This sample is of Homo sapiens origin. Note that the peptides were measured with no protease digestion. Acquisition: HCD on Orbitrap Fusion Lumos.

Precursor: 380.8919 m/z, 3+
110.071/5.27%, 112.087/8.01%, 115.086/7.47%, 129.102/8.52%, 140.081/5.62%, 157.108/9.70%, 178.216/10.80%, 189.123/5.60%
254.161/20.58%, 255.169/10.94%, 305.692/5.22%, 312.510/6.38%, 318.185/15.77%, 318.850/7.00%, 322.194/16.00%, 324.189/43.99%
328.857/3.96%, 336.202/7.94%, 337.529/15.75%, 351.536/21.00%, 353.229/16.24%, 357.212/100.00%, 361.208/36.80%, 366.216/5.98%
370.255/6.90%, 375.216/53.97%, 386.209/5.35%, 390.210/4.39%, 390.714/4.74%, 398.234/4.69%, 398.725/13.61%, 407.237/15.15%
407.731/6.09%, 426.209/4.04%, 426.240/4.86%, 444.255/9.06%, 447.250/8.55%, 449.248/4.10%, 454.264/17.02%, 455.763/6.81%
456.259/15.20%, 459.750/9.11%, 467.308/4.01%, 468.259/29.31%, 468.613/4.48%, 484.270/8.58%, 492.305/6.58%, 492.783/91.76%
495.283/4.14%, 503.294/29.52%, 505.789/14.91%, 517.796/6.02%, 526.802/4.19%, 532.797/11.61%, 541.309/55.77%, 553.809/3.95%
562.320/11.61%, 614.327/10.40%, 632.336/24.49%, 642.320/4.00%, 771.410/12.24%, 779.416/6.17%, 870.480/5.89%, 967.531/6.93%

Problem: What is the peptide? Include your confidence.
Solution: {"RPVREGTRVA": "99%"}

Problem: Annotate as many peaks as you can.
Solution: 189.123: y2, 503.294: y5, 632.336: y6, 444.255: y8^2, 492.783: y9^2, 328.857: y9^3, 254.161: b2, 353.229: b3, 255.169: b4^2, 398.725: b7^2, 614.327: y6-H2O, 771.410: y7-NH3, 386.209: y7-NH3^2, 870.480: y8-NH3, 967.531: y9-NH3, 484.270: y9-NH3^2, 336.202: b3-NH3, 492.305: b4-NH3, 779.416: b7-NH3, 390.210: b7-NH3^2, 468.259: b8-NH3^2, 517.796: b9-NH3^2, 375.216: parent-NH3^3, 112.087: imm. R-NH3